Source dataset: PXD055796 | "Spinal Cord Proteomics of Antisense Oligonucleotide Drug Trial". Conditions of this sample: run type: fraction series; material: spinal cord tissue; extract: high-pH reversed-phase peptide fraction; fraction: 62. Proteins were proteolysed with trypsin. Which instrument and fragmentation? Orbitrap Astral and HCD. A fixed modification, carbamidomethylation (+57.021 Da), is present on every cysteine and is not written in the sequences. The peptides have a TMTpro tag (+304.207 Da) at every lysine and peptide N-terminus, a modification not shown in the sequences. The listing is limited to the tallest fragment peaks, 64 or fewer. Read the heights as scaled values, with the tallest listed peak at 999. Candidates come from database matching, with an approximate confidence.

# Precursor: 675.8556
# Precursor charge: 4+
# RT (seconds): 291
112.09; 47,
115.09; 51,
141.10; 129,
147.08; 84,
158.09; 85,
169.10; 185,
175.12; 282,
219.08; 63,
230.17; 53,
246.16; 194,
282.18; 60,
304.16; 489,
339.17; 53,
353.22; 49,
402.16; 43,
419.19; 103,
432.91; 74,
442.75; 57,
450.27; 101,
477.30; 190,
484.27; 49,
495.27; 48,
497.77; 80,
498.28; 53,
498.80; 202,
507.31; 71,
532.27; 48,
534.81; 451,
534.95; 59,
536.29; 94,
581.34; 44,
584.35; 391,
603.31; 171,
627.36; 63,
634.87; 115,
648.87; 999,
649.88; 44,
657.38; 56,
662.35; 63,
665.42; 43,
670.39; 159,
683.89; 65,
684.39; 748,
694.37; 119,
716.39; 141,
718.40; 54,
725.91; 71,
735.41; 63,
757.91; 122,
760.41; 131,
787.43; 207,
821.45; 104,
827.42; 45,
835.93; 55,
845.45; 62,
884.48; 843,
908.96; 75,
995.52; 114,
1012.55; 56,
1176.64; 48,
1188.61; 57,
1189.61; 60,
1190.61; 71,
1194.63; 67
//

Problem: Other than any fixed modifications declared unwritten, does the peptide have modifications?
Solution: Yes: oxidation on M8.

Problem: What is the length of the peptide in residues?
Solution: The peptide is 19 residues long.

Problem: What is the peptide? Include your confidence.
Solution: KTDDVEAM(+15.99)SSQPALALDER
Confidence: 0.99

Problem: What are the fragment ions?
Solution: Imm-R-NH3 at 112.09, internal-PA-CO at 141.10, y_1-NH3 at 158.09, internal-PA at 169.10, y_1 at 175.12, internal-AM(+15.99) at 219.08, internal-PAL at 282.18, y_2 at 304.16, internal-PALA at 353.22, y_3-NH3 at 402.16, y_3 at 419.19, y_8++ at 442.75, b_3++ at 477.30, y_9-H2O++ at 497.77, y_4 at 532.27, b_4++ at 534.81, b_5++ at 584.35, y_5 at 603.31, b_6++ at 648.87, b_7++ at 684.39, y_6 at 716.39, b_8++ at 757.91, y_7 at 787.43, b_10-H2O++ at 835.93, y_8 at 884.48, b_11++ at 908.96, y_9-NH3 at 995.52, y_9 at 1012.55, b_17-NH3++ at 1190.61

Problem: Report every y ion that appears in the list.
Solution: y1, y2, y3, y4, y5, y6, y7, y8 and y9.

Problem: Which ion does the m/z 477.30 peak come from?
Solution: The peak at m/z 477.30 belongs to b_3++, i.e. the first 3 residues (KTD), charge 2+.

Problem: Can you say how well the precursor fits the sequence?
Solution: The calculated m/z is 675.8556, so the error is 0.0 ppm.